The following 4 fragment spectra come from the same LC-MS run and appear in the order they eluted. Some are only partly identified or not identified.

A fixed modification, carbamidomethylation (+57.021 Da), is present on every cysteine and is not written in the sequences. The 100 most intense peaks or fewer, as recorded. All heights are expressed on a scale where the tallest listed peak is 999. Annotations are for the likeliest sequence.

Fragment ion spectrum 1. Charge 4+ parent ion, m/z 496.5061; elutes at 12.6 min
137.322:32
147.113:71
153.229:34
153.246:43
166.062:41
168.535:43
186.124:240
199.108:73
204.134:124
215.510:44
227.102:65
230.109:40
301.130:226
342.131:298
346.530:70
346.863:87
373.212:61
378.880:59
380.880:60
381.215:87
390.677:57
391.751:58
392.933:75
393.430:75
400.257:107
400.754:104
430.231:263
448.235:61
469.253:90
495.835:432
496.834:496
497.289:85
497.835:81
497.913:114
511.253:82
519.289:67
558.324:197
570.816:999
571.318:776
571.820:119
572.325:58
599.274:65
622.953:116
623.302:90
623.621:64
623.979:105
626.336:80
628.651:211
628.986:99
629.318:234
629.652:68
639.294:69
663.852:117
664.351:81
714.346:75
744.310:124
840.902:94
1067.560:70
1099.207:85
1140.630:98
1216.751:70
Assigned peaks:
y1	147.113
y2-H2O	186.124
internal-EP-CO	199.108
y2	204.134
internal-EP	227.102
internal-PED	342.131
y10(3+)	380.880
y7(2+)	400.257
y4	430.231
b5-H2O	511.253
y5	558.324
y10(2+)	570.816
y10(2+) iso1	571.318
y10(2+) iso2	571.820
y10(2+) iso3	572.325
y11-H2O(2+)	626.336
y17(3+)	628.651
y17(3+) iso1	628.986
y12(2+)	663.852
y12(2+) iso1	664.351
b7	714.346
y15-H2O(2+)	840.902
y10	1140.630
Best hit: VGKN[+0.9840]EQGEPEDLKKPEGK
P(correct): 0.60
Next best: VGKNEQ[+0.9840]GEPEDLKKPEGK, probability 0.35
The peaks do not settle the modification site.
Protein's organism: Homo sapiens

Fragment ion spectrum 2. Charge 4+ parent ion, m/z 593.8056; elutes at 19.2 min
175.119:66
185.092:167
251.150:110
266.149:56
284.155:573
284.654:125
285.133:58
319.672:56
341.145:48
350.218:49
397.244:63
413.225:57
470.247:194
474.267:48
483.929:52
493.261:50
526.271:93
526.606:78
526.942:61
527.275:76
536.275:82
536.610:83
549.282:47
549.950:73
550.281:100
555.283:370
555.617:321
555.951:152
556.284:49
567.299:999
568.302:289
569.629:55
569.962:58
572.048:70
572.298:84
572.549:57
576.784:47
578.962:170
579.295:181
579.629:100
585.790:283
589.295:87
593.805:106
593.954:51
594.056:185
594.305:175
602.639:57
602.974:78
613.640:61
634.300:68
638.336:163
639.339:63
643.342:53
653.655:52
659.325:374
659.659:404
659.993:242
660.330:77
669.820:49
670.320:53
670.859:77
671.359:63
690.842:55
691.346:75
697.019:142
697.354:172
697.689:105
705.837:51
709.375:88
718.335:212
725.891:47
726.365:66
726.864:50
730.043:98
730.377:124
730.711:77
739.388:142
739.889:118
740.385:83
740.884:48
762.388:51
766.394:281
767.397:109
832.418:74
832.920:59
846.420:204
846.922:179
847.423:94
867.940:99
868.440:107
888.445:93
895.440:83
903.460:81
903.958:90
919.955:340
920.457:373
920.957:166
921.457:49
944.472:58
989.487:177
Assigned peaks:
y1	175.119
b2	185.092
internal-LH	251.150
b3-H2O	266.149
internal-HF	285.133
y6(2+)	319.672
internal-VLH	350.218
b4	397.244
y3	413.225
y4	470.247
b13(3+)	493.261
b14(3+)	536.275
b14(3+) iso1	536.610
b15(3+)	555.283
b15(3+) iso1	555.617
b15(3+) iso2	555.951
b15(3+) iso3	556.284
y5	567.299
y5 iso1	568.302
y21(4+)	572.048
y21(4+) iso1	572.298
y21(4+) iso2	572.549
b16(3+)	578.962
b16(3+) iso1	579.295
b16(3+) iso2	579.629
parent(4+)	593.805
parent(4+) iso1	594.056
parent(4+) iso2	594.305
b17(3+)	602.639
b17(3+) iso1	602.974
y17(3+)	613.640
y6	638.336
y6 iso1	639.339
y18(3+)	659.325
y18(3+) iso1	659.659
y18(3+) iso2	659.993
y18(3+) iso3	660.330
b12(2+)	670.859
b12(2+) iso1	671.359
y19(3+)	697.019
y19(3+) iso1	697.354
y19(3+) iso2	697.689
y7	709.375
y20(3+)	730.043
y20(3+) iso1	730.377
y20(3+) iso2	730.711
b13(2+)	739.388
b13(2+) iso1	739.889
b13(2+) iso2	740.385
b13(2+) iso3	740.884
y21(3+)	762.388
y8	766.394
y8 iso1	767.397
b15(2+)	832.418
b15(2+) iso1	832.920
y16(2+)	846.420
y16(2+) iso1	846.922
y16(2+) iso2	847.423
b16(2+)	867.940
b16(2+) iso1	868.440
y9	895.440
b17(2+)	903.460
b17(2+) iso1	903.958
y17(2+)	919.955
y17(2+) iso1	920.457
y17(2+) iso2	920.957
y17(2+) iso3	921.457
Best hit: SPVLHFYVRPSGHEGAAPGHTR
P(correct): 0.99
Chemical formula: C106H158N34O29
Protein's organism: Homo sapiens

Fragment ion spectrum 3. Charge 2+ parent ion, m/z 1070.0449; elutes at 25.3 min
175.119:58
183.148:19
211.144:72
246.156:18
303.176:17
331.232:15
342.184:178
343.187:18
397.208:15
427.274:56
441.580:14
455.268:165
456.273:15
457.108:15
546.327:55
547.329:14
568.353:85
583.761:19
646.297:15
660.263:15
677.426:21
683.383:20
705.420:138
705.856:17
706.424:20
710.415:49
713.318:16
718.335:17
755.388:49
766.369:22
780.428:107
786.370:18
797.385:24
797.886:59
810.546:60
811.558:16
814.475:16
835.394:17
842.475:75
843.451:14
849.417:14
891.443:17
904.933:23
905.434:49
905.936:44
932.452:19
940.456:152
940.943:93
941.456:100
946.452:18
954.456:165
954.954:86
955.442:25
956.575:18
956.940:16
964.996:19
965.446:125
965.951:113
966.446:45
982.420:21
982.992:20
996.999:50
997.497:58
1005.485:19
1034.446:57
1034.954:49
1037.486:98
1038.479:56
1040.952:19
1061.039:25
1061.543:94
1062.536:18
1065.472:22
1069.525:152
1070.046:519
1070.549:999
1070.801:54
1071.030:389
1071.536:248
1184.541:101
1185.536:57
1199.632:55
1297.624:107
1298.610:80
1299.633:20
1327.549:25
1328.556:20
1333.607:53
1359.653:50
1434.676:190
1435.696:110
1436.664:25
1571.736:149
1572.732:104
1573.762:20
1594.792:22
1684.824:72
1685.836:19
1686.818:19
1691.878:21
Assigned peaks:
a2	183.148
b2	211.144
y3	331.232
b3	342.184
b3 iso1	343.187
a4	427.274
b4	455.268
b4 iso1	456.273
y5	546.327
y5 iso1	547.329
b5	568.353
y10-H2O(2+)	583.761
y6	683.383
b6	705.420
b6 iso1	706.424
y7	780.428
y13(2+)	786.370
b13(2+)	797.385
a7	814.475
b7	842.475
b15(2+)	904.933
y8	940.456
y8 iso1	941.456
y16(2+)	964.996
b17(2+)	996.999
b17(2+) iso1	997.497
parent-H2O(2+)	1061.039
parent-NH3(2+)	1061.543
parent(2+)	1070.046
parent(2+) iso1	1070.549
y10	1184.541
y10 iso1	1185.536
b10	1199.632
y11	1297.624
b11	1359.653
y12	1434.676
y13	1571.736
y13 iso1	1572.732
y14	1684.824
y14 iso1	1685.836
Best hit: PLMIIHHLDECPHSQALK
P(correct): 0.99
Chemical formula: C94H151N27O26S2
Protein's organism: Homo sapiens

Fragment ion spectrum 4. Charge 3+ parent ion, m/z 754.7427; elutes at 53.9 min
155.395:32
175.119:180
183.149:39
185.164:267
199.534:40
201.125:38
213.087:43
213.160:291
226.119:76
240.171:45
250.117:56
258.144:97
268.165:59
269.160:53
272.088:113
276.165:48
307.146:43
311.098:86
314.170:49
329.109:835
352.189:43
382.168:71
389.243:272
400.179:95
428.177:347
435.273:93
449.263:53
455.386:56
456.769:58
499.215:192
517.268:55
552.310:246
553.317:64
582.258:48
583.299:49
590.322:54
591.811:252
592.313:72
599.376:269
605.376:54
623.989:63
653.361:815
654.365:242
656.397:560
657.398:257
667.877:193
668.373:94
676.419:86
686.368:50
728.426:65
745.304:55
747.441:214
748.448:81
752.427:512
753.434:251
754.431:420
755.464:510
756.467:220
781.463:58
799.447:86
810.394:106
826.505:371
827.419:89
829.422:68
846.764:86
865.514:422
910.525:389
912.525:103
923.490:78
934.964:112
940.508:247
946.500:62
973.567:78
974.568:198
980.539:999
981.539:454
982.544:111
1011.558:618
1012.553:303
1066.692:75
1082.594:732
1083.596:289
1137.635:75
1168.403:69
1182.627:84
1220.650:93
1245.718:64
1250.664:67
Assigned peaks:
y1	175.119
internal-VT	201.125
b2-H2O	226.119
y2	276.165
y3	389.243
y4	552.310
y4 iso1	553.317
b11-NH3(2+)	583.299
b11(2+)	591.811
b11(2+) iso1	592.313
y5	653.361
y5 iso1	654.365
y6	752.427
y6 iso1	753.434
b7-NH3	810.394
b7	827.419
y7	865.514
b8-NH3	923.490
b8	940.508
y8	980.539
y8 iso1	981.539
y8 iso2	982.544
b9	1011.558
b9 iso1	1012.553
b11	1182.627
y11	1250.664
Best hit: DKVQENLLANGVDLVTYITR at M+1
P(correct): 0.90
Chemical formula: C99H165N27O33
Protein's organism: Homo sapiens
Likely also present: LVVSSLEALESCFAVGPIIEK/3 at m/z 754.41, with b2 213.160, b6 599.376, y6 656.397, y7 755.464, y8 826.505, y9 973.567

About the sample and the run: The biological material was derived from Homo sapiens. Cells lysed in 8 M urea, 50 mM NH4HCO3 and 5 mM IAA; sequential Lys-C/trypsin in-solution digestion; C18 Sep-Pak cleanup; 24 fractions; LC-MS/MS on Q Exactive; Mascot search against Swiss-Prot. Conditions of this sample: run type: fraction series; strain: MHCC97H; material: cells; health: hepatocellular carcinoma; method: Q Exactive, data-dependent LC-MS/MS; fraction: fraction 14. Fragmentation by HCD.